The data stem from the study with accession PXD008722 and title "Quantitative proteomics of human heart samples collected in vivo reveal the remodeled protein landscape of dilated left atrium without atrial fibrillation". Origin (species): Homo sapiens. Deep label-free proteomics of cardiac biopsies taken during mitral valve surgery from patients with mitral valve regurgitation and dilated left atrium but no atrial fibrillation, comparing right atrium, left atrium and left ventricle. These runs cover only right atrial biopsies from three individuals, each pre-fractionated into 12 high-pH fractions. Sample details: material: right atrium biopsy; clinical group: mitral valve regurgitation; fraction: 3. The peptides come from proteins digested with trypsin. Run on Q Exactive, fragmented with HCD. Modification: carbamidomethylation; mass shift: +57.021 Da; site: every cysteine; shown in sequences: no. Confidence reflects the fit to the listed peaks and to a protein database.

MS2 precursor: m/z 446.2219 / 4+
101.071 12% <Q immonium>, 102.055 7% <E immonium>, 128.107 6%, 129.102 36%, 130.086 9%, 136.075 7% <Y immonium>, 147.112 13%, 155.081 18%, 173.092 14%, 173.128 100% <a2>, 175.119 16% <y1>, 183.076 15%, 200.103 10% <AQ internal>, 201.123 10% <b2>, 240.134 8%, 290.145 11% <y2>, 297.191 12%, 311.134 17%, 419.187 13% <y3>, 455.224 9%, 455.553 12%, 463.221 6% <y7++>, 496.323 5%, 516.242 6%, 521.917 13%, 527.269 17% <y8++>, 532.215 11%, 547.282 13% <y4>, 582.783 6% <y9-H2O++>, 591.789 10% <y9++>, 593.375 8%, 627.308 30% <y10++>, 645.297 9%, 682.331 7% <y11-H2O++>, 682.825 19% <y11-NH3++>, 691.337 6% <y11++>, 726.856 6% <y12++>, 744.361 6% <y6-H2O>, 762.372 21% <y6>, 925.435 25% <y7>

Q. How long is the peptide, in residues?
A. A total of 15 residues.

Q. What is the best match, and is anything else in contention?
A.
1. SLEAQAEKYSQKEDR 99%

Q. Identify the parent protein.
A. Tropomyosin alpha-1 chain (TPM1, P09493), residues 206 to 220.

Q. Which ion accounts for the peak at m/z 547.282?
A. m/z 547.282 is assigned as y4, that is, the last 4 residues (KEDR), charge 1+.

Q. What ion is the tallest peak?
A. The identity of the m/z 173.128 peak is a2: the first 2 residues (SL), charge 1+, minus CO.